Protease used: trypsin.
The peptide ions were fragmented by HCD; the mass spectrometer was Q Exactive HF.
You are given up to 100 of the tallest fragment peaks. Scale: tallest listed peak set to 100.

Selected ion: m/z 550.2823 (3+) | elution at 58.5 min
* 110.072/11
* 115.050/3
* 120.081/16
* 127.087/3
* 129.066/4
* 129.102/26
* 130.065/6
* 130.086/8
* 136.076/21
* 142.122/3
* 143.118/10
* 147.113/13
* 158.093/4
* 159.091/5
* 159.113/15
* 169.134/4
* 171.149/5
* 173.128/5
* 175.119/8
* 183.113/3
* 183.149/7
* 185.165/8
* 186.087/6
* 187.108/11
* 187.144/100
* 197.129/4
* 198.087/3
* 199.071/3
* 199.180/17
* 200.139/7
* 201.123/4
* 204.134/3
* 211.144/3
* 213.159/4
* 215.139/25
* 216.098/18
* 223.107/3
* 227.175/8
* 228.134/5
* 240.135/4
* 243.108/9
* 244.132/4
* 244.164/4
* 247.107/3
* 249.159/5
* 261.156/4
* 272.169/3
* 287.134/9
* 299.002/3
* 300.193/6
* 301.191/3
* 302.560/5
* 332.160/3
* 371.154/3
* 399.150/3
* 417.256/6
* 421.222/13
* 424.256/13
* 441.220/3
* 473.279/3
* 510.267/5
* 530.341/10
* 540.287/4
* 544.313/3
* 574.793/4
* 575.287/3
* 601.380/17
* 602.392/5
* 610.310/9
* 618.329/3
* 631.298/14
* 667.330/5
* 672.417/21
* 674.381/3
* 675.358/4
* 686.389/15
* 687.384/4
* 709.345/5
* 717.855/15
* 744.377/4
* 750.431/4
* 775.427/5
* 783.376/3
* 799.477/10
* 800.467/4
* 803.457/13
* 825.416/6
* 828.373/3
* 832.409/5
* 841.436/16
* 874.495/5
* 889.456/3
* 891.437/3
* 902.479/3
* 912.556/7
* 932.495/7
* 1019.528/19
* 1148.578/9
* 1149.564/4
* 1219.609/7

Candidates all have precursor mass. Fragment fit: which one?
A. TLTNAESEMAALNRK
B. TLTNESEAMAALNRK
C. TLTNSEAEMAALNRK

Answer: A

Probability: 0.98
Labelled peaks: 147.113 (y1), 417.256 (y3), 530.341 (y4), 601.380 (y5), 301.191 (y5++), 672.417 (y6), 803.457 (y7), 932.495 (y8), 1019.528 (y9), 510.267 (y9++), 1148.578 (y10), 574.793 (y10++), 1219.609 (y11), 610.310 (y11++), 667.330 (y12++), 717.855 (y13++), 215.139 (b2), 129.102 (y1-H2O), 130.086 (y1-NH3), 709.345 (y13-NH3++), 197.129 (b2-H2O), 828.373 (b8-H2O), 187.144 (a2), 287.134 (int(TNA))